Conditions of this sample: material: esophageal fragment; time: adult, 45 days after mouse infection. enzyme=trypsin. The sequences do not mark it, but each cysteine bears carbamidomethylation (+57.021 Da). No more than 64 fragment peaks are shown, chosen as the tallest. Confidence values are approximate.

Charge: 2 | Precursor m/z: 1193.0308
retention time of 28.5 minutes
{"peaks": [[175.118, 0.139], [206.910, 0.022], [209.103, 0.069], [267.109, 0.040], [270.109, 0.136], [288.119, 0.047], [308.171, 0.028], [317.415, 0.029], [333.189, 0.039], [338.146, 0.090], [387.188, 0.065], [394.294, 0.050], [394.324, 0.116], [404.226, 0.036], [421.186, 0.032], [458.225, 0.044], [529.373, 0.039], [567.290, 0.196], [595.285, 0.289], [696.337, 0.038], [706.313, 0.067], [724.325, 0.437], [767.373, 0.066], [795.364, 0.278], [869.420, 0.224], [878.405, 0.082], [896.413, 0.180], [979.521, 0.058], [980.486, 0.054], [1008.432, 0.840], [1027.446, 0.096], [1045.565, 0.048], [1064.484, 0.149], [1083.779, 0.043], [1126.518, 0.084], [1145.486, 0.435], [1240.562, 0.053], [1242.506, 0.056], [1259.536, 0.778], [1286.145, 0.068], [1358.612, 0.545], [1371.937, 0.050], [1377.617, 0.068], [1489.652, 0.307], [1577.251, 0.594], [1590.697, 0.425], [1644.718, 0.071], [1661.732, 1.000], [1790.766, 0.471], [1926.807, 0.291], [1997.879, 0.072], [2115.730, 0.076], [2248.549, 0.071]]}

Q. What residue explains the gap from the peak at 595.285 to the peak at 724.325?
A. They sit 129.040 apart, and that matches glutamate (E) (residue mass 129.043).

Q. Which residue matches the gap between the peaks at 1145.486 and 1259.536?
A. The two peaks differ by 114.050; this matches asparagine (N), residue mass 114.043.

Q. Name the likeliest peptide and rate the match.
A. ASEVAHEATMVNHGQCCVAGTR [99%]

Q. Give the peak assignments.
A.
175.118  y1
209.103  internal-AH
267.109  internal-HE
270.109  b3-H2O
288.119  b3
308.171  internal-VAH
333.189  y3
338.146  internal-AHE
387.188  b4
404.226  y4
458.225  b5
567.290  a6
595.285  b6
706.313  b7-H2O
724.325  b7
767.373  a8
795.364  b8
878.405  b9-H2O
896.413  b9
1008.432  y9
1027.446  b10
1126.518  b11
1145.486  y10
1240.562  b12
1242.506  y11-NH3
1259.536  y11
1358.612  y12
1377.617  b13
1489.652  y13
1590.697  y14
1644.718  y15-NH3
1661.732  y15
1790.766  y16

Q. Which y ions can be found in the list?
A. y1, y3, y4, y9, y10, y11, y12, y13, y14, y15 and y16.

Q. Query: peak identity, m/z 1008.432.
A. Ion y9 is the peak at m/z 1008.432: the last 9 residues (GQCCVAGTR), charge 1+.

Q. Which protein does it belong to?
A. Aldehyde dehydrogenase,putative (G4LWI3), residues 277 to 298.